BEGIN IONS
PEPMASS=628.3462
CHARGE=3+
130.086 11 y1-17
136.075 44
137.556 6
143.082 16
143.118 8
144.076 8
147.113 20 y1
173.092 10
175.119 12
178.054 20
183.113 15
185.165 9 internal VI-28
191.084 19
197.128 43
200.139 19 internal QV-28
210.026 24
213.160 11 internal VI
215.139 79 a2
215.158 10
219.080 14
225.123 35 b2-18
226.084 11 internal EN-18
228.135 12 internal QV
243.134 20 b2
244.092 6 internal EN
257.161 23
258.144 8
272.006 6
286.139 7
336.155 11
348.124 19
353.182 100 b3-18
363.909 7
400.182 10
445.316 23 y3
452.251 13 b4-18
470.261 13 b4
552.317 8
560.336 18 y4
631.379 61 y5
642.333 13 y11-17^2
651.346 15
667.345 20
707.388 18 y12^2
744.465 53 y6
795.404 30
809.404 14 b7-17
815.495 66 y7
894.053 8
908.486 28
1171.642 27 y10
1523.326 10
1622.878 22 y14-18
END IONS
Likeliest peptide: EIQVIENNQALADK(cam)LK (55%); EIQVIENNQALAD(cam)KLK (20%); another sequence or form (25%)
Positional isomers that this scan does not fully resolve.
Precursor neutral mass: 1882.017 Da

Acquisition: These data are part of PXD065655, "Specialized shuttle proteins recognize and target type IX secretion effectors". This one is from Flavobacterium johnsoniae. Proteolytic enzyme: trypsin. For these measurements the instrument was Q Exactive Plus. Multiply charged fragments may be listed at their singly charged m/z, since the data were charge-deconvoluted.